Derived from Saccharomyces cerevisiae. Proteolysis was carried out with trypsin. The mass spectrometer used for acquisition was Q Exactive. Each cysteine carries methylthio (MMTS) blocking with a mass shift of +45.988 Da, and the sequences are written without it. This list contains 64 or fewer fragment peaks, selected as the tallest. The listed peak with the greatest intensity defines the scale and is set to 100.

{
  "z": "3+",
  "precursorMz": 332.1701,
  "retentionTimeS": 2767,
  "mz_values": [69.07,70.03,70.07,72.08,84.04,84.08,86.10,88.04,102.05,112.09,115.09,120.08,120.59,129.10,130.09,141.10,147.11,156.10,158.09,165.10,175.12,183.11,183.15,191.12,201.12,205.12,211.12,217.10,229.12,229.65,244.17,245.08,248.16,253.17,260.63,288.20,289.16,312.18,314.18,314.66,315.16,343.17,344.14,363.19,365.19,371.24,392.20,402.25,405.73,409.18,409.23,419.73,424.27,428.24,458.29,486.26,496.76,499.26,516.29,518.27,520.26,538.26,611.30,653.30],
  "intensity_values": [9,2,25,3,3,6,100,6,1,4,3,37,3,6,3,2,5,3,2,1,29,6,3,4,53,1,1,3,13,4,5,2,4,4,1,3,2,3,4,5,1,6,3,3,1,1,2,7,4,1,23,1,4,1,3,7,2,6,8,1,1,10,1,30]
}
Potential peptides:
#1 IDIDEPHR - 0.99
Precursor mass error: +0.5 ppm; Intensity explained: 60%; Backbone bonds with an ion: 5 of 7; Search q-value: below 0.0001; Protein: pH-response regulator protein palF/RIM8 (RIM8, P53179); Protein positions: 41-48; Taxon: Saccharomyces cerevisiae; Measured neutral mass: 993.488 Da; Order taken from the database: I1-D2, D4-E5
Ions assigned: 70.07 (P immonium) | 84.04 (E-H2O immonium) | 86.10 (L/I immonium) | 88.04 (D immonium) | 102.05 (E immonium) | 112.09 (R-NH3 immonium) | 158.09 (y1-NH3+) | 175.12 (y1+) | 201.12 (a2+) | 205.12 (y3++) | 229.12 (b2+) | 245.08 (int(DE)) | 260.63 (y4-H2O++) | 312.18 (y2+) | 344.14 (int(DID)) | 392.20 (y3-NH3+) | 409.23 (y3+) | 520.26 (y4-H2O+) | 653.30 (y5+)